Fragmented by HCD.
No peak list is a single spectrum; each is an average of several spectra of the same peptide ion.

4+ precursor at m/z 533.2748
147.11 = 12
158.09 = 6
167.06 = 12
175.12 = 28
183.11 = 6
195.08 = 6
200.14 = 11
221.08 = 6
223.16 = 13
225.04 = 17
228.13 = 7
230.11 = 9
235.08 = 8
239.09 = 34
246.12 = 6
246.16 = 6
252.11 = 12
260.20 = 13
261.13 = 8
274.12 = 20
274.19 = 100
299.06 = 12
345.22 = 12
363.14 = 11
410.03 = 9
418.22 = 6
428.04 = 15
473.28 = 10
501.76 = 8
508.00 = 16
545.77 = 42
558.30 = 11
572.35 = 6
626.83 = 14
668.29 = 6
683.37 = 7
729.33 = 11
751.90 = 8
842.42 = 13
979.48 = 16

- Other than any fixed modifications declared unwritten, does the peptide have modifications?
  Yes. To be listed: carbamidomethylation on C11.

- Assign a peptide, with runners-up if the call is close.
  * TQNHFHIHISC(+57.02)IRPDVR	very high

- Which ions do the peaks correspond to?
  274.19 y_2, 175.12 y_1, 626.83 y_10 2+, 558.30 y_9 2+, 230.11 b_2, 751.90 y_12 2+, 501.76 y_8 2+, 683.37 y_11 2+, 418.22 y_10 3+, 158.09 y_1-NH3

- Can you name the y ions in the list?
  y1, y2, y8, y9, y10, y11 and y12.

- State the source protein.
  CDP-diacylglycerol pyrophosphatase (cdh, P06282), residues 135 to 151.

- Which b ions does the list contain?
  b2.

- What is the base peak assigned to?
  For m/z 274.19, the assignment is y_2: the last 2 residues (VR), charge 1+.